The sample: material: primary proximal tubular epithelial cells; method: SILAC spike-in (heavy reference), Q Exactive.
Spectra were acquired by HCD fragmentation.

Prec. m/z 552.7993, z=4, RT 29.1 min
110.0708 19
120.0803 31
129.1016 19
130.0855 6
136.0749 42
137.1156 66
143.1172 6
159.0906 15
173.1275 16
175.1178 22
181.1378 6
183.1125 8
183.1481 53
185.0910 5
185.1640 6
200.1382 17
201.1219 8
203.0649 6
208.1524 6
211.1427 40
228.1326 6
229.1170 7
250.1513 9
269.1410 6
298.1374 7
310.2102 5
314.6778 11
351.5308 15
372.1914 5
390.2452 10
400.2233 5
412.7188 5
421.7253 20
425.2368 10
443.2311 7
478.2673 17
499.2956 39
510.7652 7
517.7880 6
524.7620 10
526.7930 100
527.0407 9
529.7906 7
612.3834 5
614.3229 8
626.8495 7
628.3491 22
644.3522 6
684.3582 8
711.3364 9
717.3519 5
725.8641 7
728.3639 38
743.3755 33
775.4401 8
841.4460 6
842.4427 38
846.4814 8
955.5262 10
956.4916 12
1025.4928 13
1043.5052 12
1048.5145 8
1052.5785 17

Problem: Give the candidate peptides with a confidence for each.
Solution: NLRETNLDSLPLVDTHSKR - 99%

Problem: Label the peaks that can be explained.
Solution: 110.07 -> immonium H; 173.13 -> int. SL-28; 175.12 -> y_1; 183.11 -> int. SL-18; 183.15 -> int. LP-28; 200.14 -> a_2; 201.12 -> int. SL; 203.06 -> int. DS; 211.14 -> int. LP; 228.13 -> b_2; 229.12 -> int. LD; 310.21 -> int. PLV; 314.68 -> y_5^2; 351.53 -> y_9^3; 372.19 -> y_6^2; 390.25 -> y_3; 412.72 -> b_7-17^2; 421.73 -> y_7^2; 425.24 -> int. PLVD; 478.27 -> y_8^2; 517.79 -> y_9-18^2; 526.79 -> y_9^2; 614.32 -> b_5; 626.85 -> y_11^2; 628.35 -> y_5; 684.36 -> y_12^2; 711.34 -> b_6-17; 728.36 -> b_6; 743.38 -> y_6; 841.45 -> b_7; 842.44 -> y_7; 955.53 -> y_8; 1025.49 -> b_9-18; 1043.51 -> b_9; 1052.58 -> y_9

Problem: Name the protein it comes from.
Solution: Vimentin (VIM, P08670), residues 422 to 440.

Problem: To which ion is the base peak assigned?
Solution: The signal at m/z 526.7930 corresponds to y_9^2, namely the last 9 residues (PLVDTHSKR), charge 2+.